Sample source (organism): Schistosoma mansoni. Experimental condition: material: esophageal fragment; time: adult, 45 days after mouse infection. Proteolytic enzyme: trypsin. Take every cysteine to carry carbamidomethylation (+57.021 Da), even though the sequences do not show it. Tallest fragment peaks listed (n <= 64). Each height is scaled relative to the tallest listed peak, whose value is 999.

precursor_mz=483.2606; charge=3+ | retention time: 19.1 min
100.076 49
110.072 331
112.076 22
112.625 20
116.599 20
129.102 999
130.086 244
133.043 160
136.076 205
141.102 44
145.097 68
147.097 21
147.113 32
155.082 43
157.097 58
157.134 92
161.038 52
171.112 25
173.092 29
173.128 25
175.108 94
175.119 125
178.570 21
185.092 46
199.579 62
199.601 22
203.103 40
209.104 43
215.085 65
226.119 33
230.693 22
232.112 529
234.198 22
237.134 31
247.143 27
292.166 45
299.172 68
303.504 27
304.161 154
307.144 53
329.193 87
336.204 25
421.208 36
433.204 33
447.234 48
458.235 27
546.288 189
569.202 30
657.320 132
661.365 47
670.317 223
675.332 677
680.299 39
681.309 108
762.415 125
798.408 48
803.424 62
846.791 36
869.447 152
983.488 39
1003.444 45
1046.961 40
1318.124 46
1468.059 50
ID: ATAVVHAKPDEPGR, probability 0.99
Formula: C62H102N20O20; Error: +1.4 ppm; Intensity explained: 18%; Bonds covered: 7 of 13; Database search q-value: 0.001; Source protein: Dynactin subunit 4 (G4VLH7); Location: 85-98; Taxon: Schistosoma mansoni; Measured neutral mass: 1446.760 Da
Peak identities: Imm-H (110.072); a2 (145.097); b2-H2O (155.082); b2 (173.092); y1 (175.119); b3-H2O (226.119); y3 (329.193); y4 (458.235); y6 (670.317); y7 (798.408); y8 (869.447)